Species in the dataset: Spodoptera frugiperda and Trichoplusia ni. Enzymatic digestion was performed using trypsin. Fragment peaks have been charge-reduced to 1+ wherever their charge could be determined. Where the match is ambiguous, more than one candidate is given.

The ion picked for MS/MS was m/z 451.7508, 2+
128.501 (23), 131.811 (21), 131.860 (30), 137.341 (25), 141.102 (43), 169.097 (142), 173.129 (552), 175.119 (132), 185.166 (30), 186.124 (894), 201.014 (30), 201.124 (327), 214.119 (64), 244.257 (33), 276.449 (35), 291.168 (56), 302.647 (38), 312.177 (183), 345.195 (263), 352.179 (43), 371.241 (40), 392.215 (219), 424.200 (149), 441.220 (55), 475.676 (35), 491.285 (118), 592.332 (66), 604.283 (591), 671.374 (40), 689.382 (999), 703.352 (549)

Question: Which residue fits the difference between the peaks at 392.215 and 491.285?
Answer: Gap: 99.070 | Match: valine (V) | Residue mass: 99.068

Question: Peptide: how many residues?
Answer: Residues: 9.

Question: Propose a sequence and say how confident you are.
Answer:
1. NVPTVTGSK | almost certain, 99%

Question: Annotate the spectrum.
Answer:
173.129 int TV-28
186.124 a2
201.124 int TV
214.119 b2
291.168 y3
345.195 y7^2
392.215 y4
491.285 y5
592.332 y6
671.374 y7-18
689.382 y7

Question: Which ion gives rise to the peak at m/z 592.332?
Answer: m/z 592.332 = y6; the last 6 residues (TVTGSK), charge 1+.